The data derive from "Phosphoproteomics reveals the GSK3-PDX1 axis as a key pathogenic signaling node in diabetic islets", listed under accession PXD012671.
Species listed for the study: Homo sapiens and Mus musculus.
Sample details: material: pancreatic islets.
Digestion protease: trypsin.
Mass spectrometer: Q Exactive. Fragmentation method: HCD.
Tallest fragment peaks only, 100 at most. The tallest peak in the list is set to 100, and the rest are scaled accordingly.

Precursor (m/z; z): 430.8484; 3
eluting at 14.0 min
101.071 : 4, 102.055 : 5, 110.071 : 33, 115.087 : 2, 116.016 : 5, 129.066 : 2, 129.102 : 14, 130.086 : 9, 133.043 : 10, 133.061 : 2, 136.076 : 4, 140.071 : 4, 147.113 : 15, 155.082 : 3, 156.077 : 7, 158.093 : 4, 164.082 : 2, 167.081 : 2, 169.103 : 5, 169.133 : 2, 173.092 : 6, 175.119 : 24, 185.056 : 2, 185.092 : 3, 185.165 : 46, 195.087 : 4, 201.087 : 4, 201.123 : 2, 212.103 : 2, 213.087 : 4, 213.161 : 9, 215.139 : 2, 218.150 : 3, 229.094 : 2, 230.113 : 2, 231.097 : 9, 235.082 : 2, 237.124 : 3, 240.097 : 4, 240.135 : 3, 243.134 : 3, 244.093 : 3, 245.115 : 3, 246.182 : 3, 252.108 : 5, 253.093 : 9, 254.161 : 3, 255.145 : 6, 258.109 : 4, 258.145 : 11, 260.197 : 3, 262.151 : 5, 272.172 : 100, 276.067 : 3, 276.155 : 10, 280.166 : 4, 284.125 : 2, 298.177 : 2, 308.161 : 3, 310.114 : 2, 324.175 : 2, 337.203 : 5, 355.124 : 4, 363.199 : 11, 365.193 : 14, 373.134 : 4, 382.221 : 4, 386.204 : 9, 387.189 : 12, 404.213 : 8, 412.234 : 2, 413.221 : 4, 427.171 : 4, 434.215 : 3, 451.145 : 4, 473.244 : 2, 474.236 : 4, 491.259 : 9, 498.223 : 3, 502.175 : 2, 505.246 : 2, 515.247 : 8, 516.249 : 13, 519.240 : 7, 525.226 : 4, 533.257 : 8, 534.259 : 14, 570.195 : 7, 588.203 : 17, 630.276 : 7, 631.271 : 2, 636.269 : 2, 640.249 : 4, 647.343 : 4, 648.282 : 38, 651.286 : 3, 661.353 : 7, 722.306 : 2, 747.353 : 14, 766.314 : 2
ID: HGGIC[Carbamidomethyl]DC[Carbamidomethyl]QTSR
Estimated confidence: 99%
Also possible: none
Formula: C48H79N19O19S2
Calculated mass: 1289.5241 Da
Matched intensity: 20%
Backbone bonds with an ion: 9 of 10
Neutral mass: 1289.523 Da
Order taken from the database: H1-G2
Peak annotations:
  101.071 immonium Q
  110.071 immonium H
  133.043 immonium C(cam)
  158.093 y1-NH3
  175.119 y1
  195.087 b2
  237.124 y4-H2O++
  252.108 b3
  262.151 y2
  363.199 y3
  365.193 b4
  473.244 y4-H2O
  474.236 y4-NH3
  491.259 y4
  525.226 b5
  640.249 b6
  651.286 y5
  766.314 y6